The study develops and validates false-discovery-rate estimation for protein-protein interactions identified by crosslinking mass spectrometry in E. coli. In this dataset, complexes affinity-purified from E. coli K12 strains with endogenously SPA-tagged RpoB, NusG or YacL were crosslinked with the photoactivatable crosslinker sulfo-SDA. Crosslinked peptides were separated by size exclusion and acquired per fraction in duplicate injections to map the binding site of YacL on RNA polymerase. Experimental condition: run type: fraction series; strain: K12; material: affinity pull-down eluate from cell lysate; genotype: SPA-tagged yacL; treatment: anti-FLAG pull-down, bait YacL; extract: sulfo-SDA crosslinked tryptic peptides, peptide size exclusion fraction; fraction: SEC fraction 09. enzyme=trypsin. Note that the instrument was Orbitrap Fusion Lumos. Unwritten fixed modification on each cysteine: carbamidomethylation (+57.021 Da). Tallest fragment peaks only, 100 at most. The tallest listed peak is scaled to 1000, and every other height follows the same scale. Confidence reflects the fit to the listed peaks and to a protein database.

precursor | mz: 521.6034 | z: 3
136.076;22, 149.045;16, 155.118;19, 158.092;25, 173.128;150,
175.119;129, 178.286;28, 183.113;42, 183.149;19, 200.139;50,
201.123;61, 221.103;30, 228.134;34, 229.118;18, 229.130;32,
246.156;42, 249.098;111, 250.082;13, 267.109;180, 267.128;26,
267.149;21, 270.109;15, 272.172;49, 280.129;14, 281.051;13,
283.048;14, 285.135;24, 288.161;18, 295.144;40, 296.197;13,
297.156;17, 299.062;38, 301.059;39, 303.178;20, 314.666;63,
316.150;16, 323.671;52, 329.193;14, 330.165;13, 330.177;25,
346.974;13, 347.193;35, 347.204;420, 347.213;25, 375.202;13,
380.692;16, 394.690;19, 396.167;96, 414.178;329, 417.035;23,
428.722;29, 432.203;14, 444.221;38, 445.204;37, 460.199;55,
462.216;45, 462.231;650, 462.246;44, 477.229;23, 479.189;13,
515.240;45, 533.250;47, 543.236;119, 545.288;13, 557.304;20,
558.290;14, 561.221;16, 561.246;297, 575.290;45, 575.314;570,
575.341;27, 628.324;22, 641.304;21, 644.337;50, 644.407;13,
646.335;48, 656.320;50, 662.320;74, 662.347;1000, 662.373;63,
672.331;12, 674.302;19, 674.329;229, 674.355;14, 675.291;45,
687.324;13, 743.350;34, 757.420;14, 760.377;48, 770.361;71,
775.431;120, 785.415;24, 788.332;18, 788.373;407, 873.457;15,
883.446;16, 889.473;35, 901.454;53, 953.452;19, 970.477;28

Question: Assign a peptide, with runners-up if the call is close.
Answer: EHFFINISLDTAR (confidence 0.99)

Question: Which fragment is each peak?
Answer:
y1	175.119
y2	246.156
y3	347.204
y4	462.231
y5	575.314
y5^2	288.161
y6	662.347
y7	775.431
y8	889.473
b2	267.109
b3	414.178
b4	561.246
b5	674.329
b6	788.373
b6^2	394.690
b7	901.454
y1-NH3	158.092
y2-NH3	229.130
y3-H2O	329.193
y3-NH3	330.177
y4-H2O	444.221
y4-NH3	445.204
y5-H2O	557.304
y5-NH3	558.290
y6-H2O	644.337
y7-H2O	757.420
b2-H2O	249.098
b3-H2O	396.167
b4-H2O	543.236
b5-H2O	656.320
b6-H2O	770.361
b7-H2O	883.446
b8-H2O	970.477
a4	533.250
a5	646.335
a6	760.377
a7	873.457
IS-CO internal	173.128
IS-H2O internal	183.113
IN-CO internal	200.139
IS internal	201.123
IN internal	228.134
LD internal	229.118
FF-CO internal	267.149
HF internal	285.135
FF internal	295.144
SLD internal	316.150
LDT internal	330.165
FIN internal	375.202
HFF internal	432.203
HFFI internal	545.288

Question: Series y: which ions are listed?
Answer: y1, y2, y3, y4, y5, y6, y7 and y8.

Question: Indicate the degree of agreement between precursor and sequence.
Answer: Expected m/z 521.6036; deviation -0.3 ppm.

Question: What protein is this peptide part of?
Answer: Uncharacterized protein YncE (yncE, Q8X9X2), residues 230 to 242.

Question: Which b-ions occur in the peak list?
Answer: b2, b3, b4, b5, b6 and b7.